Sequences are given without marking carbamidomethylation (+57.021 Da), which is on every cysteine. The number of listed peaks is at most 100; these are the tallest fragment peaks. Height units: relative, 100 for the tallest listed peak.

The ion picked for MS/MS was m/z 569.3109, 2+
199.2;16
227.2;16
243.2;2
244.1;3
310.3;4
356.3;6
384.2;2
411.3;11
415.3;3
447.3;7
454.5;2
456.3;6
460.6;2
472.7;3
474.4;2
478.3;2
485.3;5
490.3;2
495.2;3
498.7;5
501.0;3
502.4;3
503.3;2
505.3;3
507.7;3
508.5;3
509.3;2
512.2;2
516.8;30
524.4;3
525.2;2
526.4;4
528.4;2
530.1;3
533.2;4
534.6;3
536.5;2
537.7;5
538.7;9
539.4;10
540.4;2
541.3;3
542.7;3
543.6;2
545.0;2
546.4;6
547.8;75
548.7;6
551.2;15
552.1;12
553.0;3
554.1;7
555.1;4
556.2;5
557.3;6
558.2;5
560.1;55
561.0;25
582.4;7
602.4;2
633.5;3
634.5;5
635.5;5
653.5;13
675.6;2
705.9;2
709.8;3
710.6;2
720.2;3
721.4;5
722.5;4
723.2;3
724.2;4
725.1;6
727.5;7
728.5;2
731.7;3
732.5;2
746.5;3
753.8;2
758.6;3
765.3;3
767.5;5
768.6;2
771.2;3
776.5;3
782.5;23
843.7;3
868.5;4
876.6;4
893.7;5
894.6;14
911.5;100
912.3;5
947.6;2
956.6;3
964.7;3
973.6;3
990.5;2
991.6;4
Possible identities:
1. LIEEAK[+43.0058]TYK: very likely
Formula: C51H84N12O17
Theoretical neutral mass: 1136.6077 Da
Precursor error: -0.4 ppm
Species: Bacillus subtilis
Peak labels:
a2	199.2
b2	227.2
y2	310.3
b3	356.3
y3	411.3
b4	485.3
prec-H2O 2+	560.1
y4	582.4
y5	653.5
b6	727.5
b6 isotope	728.5
y6	782.5
y7-NH3	894.6
y7	911.5
b8-H2O	973.6
b8	991.6

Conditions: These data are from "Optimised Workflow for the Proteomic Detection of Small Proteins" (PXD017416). The sample comes from Bacillus subtilis subsp. subtilis str. 168. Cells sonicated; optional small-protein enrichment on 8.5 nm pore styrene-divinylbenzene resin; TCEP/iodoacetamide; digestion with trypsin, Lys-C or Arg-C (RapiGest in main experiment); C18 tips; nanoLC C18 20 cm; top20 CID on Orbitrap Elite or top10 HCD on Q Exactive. Sample details: strain: 168 trp+; material: cells; extract: Lys-C digest; method: LTQ Orbitrap Elite, CID. The digest was prepared with trypsin. Precursor fragmentation: CID. Fragments were measured at unit resolution, so match them within 0.5 m/z.